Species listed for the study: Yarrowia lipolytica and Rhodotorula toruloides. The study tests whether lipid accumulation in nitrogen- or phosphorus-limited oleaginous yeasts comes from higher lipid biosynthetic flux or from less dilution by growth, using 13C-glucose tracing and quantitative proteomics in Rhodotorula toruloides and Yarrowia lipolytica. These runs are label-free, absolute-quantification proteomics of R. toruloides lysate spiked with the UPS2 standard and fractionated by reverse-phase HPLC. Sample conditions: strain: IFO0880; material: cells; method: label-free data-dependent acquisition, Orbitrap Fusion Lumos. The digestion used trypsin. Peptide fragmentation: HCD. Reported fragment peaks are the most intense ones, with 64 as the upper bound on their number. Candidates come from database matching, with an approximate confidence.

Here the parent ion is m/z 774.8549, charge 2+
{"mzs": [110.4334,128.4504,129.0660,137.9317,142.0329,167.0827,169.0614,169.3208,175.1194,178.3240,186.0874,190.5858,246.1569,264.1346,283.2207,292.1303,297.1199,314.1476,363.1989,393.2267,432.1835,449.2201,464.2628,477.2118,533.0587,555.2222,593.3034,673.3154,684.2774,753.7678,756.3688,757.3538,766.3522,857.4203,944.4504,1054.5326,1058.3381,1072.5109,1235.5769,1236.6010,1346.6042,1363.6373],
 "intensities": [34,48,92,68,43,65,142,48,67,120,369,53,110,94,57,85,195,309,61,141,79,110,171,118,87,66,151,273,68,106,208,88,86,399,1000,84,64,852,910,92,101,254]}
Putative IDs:
#1 GQQYQSTYEAFAR [99%]
Modifications: none | Formula: C68H97N19O23 | Precursor error: -3.4 ppm | Bond coverage: 11 of 12 | Precursor neutral mass: 1547.695 Da | Cleavage: one end was not made by the enzyme | Residues the ladder does not order: G1-Q2
Explained peaks: 944.4504 is y8, 1235.5769 is y10, 1072.5109 is y9, 857.4203 is y7, 186.0874 is b2, 314.1476 is b3, 673.3154 is y11-H2O++, 1363.6373 is y11, 756.3688 is y6, 297.1199 is b3-NH3, 464.2628 is y4, 593.3034 is y5, 169.0614 is b2-NH3, 393.2267 is y3, 477.2118 is b4, 246.1569 is y2, 1346.6042 is y11-NH3, 264.1346 is QY-CO internal, 766.3522 is parent-NH3++, 292.1303 is QY internal, 175.1194 is y1